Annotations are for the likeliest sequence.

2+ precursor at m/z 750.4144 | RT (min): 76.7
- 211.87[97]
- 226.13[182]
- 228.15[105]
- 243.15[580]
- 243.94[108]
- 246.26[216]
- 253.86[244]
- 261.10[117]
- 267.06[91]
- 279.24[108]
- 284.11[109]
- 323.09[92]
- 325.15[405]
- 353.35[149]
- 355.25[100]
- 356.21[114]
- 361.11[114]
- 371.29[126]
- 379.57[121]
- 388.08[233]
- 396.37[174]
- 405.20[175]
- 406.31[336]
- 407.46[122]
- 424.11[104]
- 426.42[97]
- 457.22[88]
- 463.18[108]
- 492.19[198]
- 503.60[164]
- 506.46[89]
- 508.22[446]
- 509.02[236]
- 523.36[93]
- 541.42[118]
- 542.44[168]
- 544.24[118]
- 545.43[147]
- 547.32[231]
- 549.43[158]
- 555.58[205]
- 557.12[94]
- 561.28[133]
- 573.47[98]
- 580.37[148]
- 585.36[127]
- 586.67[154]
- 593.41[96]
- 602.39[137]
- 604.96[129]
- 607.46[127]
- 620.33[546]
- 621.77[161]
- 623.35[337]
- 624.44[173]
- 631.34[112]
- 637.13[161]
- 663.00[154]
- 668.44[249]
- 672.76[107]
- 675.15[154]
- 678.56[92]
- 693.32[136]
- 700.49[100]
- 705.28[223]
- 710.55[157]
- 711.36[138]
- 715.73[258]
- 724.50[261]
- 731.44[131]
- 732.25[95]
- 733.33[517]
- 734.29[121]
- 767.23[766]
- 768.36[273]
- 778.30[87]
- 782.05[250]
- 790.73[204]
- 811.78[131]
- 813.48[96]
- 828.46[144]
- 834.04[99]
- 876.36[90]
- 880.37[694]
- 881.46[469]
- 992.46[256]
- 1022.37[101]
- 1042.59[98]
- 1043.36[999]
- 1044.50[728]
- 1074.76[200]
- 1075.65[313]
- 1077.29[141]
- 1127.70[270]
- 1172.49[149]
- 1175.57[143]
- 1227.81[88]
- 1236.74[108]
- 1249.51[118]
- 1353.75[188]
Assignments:
246.26 → y2
508.22 → y4
623.35 → y5
767.23 → y7
880.37 → y8
1043.36 → y9
457.22 → b4
620.33 → b5
733.33 → b6
992.46 → b9
1353.75 → b12
228.15 → y2-H2O
602.39 → b5-H2O
624.44 → y5 isotope
734.29 → b6 isotope
768.36 → y7 isotope
881.46 → y8 isotope
1044.50 → y9 isotope
Candidate: TINKYLGSDYVVK
Conf.: 99%
Modified residues: none
Theoretical neutral mass: 1498.8031 Da
Bonds covered: 7 of 12
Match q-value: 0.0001
From protein: DNA topoisomerase 1 (topA, P06612)
Residues: 16-28
Organism: Escherichia coli
Neutral mass: 1498.814 Da
Order taken from the database: T1-K4, G7-S8, Y10-V11

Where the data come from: The biological material was derived from Escherichia coli. Conditions of this sample: material: cells. Digestion of the proteins employed trypsin. Run on LTQ Orbitrap Elite, fragmented with CID. Fragment m/z values are accurate only to about 0.5.